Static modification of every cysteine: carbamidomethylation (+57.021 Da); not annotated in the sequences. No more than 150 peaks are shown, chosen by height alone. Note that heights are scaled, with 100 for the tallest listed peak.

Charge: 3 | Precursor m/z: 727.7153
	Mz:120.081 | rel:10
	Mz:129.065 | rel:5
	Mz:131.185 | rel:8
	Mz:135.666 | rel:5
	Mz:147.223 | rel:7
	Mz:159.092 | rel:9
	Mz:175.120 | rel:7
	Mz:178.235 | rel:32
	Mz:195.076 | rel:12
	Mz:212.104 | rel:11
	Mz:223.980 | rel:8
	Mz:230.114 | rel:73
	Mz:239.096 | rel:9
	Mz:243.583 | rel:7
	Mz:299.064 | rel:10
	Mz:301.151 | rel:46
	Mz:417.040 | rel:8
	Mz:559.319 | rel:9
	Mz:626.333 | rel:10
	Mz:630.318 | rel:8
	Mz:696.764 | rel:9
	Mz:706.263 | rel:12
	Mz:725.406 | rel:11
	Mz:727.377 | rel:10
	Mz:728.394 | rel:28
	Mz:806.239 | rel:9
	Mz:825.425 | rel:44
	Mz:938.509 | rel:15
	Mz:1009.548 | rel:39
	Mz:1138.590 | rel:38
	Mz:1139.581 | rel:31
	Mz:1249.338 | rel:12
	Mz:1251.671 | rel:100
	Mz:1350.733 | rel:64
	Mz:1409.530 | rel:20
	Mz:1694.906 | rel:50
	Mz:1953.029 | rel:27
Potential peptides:
  TQAWSSAVVLEALHELEAAR (99%)
Explained intensity: 64%
Cleavages seen: 12 of 19
From protein: Glycogen debranching enzyme (LOC113495376, A0A7E5VNL0)
Protein positions: 1566-1585
Ion assignments:
175.120,y1
559.319,y5
825.425,y7
938.509,y8
1009.548,y9
1138.590,y10
1251.671,y11
626.333,y11(2+)
1350.733,y12
725.406,y13(2+)
1694.906,y16
230.114,b2
301.151,b3
212.104,b2-H2O
159.092,imm W

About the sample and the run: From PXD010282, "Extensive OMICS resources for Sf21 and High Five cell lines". Organisms in this study: Spodoptera frugiperda and Trichoplusia ni. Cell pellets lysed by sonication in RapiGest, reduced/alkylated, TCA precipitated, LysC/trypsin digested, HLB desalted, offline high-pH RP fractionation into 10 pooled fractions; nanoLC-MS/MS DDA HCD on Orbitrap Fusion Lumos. Recorded for this sample: strain: High Five; material: cells; extract: tryptic peptides, high pH reversed-phase prefractionated; method: MaxQuant Andromeda peak list, HCD FTMS. The protease here was trypsin. Note that fragments of known charge are reported as if singly charged.